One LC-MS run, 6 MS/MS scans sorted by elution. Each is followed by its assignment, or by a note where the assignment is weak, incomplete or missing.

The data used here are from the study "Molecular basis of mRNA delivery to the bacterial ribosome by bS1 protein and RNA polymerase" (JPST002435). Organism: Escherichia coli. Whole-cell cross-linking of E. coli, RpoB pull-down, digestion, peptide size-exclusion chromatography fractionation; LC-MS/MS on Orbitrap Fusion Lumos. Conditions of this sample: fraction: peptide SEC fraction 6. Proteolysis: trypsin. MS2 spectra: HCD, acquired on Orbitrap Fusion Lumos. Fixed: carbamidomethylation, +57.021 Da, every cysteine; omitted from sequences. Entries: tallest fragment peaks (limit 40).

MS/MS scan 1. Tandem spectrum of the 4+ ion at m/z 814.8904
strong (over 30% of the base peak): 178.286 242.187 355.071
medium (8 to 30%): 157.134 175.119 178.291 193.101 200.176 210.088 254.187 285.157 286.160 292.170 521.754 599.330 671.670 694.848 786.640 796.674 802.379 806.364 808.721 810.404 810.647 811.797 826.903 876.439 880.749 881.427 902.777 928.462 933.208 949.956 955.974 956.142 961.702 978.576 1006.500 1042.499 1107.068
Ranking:
* AKAEQAGDNLSCIM(ox)VTYPSTHGVYEETIR [probable]
PTMs: oxidation on M14
Precursor mass error: +4.6 ppm
Matched intensity: 18%
Taxon: Escherichia coli
Fragment assignments: 175.119 is y1+, 810.404 is y6+, 694.848 is y12++, 826.903 is y14++, 876.439 is y15++, 949.956 is y16++, 1006.500 is y17++

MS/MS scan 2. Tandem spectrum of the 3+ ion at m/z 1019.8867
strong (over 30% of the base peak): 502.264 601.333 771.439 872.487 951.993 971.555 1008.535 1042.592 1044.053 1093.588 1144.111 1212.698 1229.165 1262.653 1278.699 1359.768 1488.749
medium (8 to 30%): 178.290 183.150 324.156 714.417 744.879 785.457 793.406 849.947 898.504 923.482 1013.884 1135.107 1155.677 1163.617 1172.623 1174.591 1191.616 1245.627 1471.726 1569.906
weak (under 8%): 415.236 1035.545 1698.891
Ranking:
* QAGIALAGGHSIDAPEPIFGLAVTGIVPTER [probable]
PTMs: none
Precursor mass error: +2.9 ppm
Matched intensity: 98%
Taxon: Escherichia coli
Fragment assignments: 502.264 is y4+, 601.333 is y5+, 714.417 is y6+, 771.439 is y7+, 872.487 is y8+, 971.555 is y9+, 1042.592 is y10+, 1155.677 is y11+, 1212.698 is y12+, 1359.768 is y13+, 1569.906 is y15+, 785.457 is y15++, 898.504 is y17++, 1191.616 is b13+, 1262.653 is b14+, 1488.749 is b16+, 744.879 is b16++, 793.406 is b17++, 1698.891 is b18+, 849.947 is b18++, 923.482 is b19++, 951.993 is b20++, 1008.535 is b21++, 1044.053 is b22++, 1093.588 is b23++, 1144.111 is b24++, 1172.623 is b25++, 1229.165 is b26++, 1278.699 is b27++, 1174.591 is b13-NH3+, 1245.627 is b14-NH3+, 1471.726 is b16-NH3+, 1035.545 is b22-NH3++, 1135.107 is b24-H2O++, 1163.617 is b25-H2O++, 1013.884 is parent-H2O+++, 324.156 is int PEP, 415.236 is int PIFG

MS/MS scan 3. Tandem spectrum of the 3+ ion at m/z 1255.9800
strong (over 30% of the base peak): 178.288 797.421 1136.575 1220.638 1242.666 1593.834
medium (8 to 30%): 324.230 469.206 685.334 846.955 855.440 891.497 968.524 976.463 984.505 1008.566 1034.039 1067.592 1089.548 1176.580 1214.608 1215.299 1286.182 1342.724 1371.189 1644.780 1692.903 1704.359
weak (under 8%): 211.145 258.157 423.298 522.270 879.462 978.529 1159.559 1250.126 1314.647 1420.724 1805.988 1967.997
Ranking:
* TSAVPVENQVIEAPAVVFESQHDVMPAFEAGLLDR [uncertain]
Fragment assignments: 1214.608 is y22++, 1250.126 is y23++, 1314.647 is y24++, 1371.189 is y25++, 1420.724 is y26++, 1704.359 is y31++

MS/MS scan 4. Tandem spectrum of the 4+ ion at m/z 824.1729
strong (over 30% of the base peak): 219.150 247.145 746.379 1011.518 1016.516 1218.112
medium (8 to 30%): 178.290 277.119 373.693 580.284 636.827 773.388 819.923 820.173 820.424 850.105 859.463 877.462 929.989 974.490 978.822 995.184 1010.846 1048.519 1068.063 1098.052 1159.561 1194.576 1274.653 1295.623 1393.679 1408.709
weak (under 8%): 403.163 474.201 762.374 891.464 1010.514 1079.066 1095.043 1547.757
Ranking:
* FVLSNGHGSM(ox)LIYSLLHLTGYDLPMEELK [probable]
PTMs: oxidation on M10
Precursor mass error: +3.4 ppm
Matched intensity: 83%
Taxon: Escherichia coli
Fragment assignments: 746.379 is y6+, 373.693 is y6++, 859.463 is y7+, 974.490 is y8+, 1194.576 is y10+, 1295.623 is y11+, 1408.709 is y12+, 773.388 is y13++, 929.989 is y16++, 1011.518 is y17++, 1068.063 is y18++, 978.822 is y26+++, 1016.516 is y27+++, 247.145 is b2+, 1159.561 is b11+, 580.284 is b11++, 636.827 is b12++, 1079.066 is b20++, 1218.112 is b22++, 1274.653 is b23++, 850.105 is b23+++, 877.462 is y15-H2O++, 219.150 is a2+, 819.923 is parent-NH3++++, 820.173 is parent-NH3++++ iso1, 820.424 is parent-NH3++++ iso2

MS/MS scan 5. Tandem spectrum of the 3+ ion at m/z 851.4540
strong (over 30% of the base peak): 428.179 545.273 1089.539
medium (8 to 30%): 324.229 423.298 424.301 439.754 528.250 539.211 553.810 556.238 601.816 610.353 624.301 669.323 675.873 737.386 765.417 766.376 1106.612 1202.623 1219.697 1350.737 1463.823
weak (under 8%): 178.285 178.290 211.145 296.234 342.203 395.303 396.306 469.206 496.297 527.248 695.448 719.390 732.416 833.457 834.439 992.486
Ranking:
* QTPPDLILLDLMLPGTDGLTLCR [probable]
PTMs: only the fixed ones
Precursor mass error: +0.5 ppm
Matched intensity: 49%
Taxon: Escherichia coli
Fragment assignments: 719.390 is y6+, 992.486 is y9+, 1089.539 is y10+, 545.273 is y10++, 1202.623 is y11+, 601.816 is y11++, 765.417 is b7+, 1106.612 is b10+, 1219.697 is b11+, 1350.737 is b12+, 1463.823 is b13+, 211.145 is int LP, 342.203 is int DLI, 428.179 is int PGTDG

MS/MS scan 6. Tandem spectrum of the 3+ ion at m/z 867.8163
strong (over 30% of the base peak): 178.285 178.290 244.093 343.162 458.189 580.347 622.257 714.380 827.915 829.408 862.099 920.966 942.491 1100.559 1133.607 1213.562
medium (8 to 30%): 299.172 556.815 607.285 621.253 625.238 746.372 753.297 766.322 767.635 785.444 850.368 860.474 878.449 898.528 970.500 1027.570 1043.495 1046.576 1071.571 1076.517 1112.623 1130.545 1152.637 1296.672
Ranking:
* ALNPAIPVLIMTAYSSVETAVEALK [probable]
PTMs: none
Precursor mass error: +5.2 ppm
Matched intensity: 11%
Taxon: Escherichia coli
Fragment assignments: 860.474 is y8+, 1046.576 is y10+, 1133.607 is y11+, 1296.672 is y12+, 299.172 is b3+, 580.347 is b6+